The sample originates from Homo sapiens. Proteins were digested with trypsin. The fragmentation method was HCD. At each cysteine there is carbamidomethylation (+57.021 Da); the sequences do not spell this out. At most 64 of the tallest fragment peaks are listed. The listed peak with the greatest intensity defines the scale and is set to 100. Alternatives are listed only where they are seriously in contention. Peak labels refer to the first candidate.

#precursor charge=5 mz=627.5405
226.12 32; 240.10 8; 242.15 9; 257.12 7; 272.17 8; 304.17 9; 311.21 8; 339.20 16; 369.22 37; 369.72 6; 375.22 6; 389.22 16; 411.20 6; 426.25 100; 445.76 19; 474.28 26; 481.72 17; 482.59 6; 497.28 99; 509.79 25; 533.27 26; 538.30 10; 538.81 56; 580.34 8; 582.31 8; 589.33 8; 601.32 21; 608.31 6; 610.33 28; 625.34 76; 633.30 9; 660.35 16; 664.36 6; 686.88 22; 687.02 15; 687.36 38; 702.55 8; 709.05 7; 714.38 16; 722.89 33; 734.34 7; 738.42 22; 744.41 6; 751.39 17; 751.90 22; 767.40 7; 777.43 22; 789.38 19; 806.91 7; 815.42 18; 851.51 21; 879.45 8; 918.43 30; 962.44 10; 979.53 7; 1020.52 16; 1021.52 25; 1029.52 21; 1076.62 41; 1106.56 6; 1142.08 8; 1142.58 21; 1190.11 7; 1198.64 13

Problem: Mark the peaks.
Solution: 272.17 = y2, 369.22 = y3, 426.25 = y4, 497.28 = y5, 625.34 = y6, 738.42 = y7, 369.72 = y7(2+), 851.51 = y8, 1076.62 = y11, 538.81 = y11(2+), 589.33 = y12(2+), 664.36 = b5, 777.43 = b6, 389.22 = b6(2+), 445.76 = b7(2+), 474.28 = b8(2+), 509.79 = b9(2+), 538.30 = b10(2+), 610.33 = b12(2+), 687.36 = b14(2+), 722.89 = b15(2+), 751.39 = b16(2+), 815.42 = b17(2+), 879.45 = b18(2+), 1029.52 = b21(2+), 1106.56 = b23(2+), 1142.08 = b24(2+), 1198.64 = b25(2+), 608.31 = y6-17, 580.34 = y12-18(2+), 744.41 = y15-17(2+), 1021.52 = y22-17(2+), 533.27 = b4-18, 601.32 = b12-18(2+), 714.38 = b15-17(2+), 806.91 = b17-17(2+), 1020.52 = b21-18(2+), 1190.11 = b25-17(2+), 226.12 = int PGA, 242.15 = int LQ, 257.12 = int QQ, 339.20 = int PGAL, 751.90 = b16(2+) 13C

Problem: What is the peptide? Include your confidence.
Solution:
1. QRHELLLGAGSGPGAGQQQATPGALLQAGPPR (99%)

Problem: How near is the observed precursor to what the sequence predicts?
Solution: m/z (calc) = 627.5381; error = +3.8 ppm.

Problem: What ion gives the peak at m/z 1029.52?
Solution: The peak at m/z 1029.52 comes from b21(2+), that is, the first 21 residues (QRHELLLGAGSGPGAGQQQAT), charge 2+.

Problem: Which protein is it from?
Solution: U5 small nuclear ribonucleoprotein 40 kDa protein (SNRNP40, Q96DI7), residues 20 to 51.